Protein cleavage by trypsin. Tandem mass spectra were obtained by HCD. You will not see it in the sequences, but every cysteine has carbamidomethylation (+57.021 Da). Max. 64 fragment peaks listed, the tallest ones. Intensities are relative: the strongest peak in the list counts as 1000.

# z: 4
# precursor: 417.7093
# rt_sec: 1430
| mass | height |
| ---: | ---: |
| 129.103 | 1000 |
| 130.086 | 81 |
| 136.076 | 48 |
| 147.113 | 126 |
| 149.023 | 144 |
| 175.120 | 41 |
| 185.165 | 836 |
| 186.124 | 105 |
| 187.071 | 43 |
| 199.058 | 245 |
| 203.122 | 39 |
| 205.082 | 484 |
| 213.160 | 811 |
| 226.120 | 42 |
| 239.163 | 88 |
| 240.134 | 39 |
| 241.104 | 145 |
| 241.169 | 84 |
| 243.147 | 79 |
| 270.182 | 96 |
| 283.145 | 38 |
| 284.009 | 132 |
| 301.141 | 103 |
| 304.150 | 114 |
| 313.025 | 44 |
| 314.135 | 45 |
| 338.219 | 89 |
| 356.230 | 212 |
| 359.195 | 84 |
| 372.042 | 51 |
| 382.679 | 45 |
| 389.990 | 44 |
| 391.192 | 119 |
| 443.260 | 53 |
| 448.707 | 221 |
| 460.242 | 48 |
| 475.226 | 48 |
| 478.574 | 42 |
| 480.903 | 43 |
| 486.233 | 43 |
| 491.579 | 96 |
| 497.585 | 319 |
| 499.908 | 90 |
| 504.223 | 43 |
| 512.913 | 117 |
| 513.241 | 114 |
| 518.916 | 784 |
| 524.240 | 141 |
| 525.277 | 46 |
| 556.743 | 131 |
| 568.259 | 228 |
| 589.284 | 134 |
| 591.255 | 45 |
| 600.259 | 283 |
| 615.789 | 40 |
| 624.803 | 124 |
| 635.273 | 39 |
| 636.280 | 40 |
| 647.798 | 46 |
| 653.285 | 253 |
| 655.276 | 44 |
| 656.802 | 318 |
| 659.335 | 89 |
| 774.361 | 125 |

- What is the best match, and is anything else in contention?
  LGGKLSSEDKETM[Oxidation]EK, probability 0.99

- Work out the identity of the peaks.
  129.103 → y1-H2O
130.086 → y1-NH3
147.113 → y1
243.147 → internal GGK
338.219 → b4-H2O
356.230 → b4
359.195 → y3-CH4SO
382.679 → y6-NH3 2+
391.192 → y6 2+
448.707 → y7 2+
460.242 → y4-CH4SO
480.903 → y12 3+
499.908 → y13 3+
504.223 → y8-H2O 2+
518.916 → y14 3+
524.240 → y4
556.743 → y9 2+
568.259 → y10-CH4SO 2+
589.284 → y5-CH4SO
591.255 → y10-H2O 2+
600.259 → y10 2+
624.803 → y11-CH4SO 2+
635.273 → y5-H2O
647.798 → y11-H2O 2+
653.285 → y5
656.802 → y11 2+

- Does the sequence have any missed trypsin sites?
  No cut occurred after K4 and K10, so the count is 2.

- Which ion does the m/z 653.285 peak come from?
  At m/z 653.285 the ion is y5, which denotes the last 5 residues (ETMEK), charge 1+.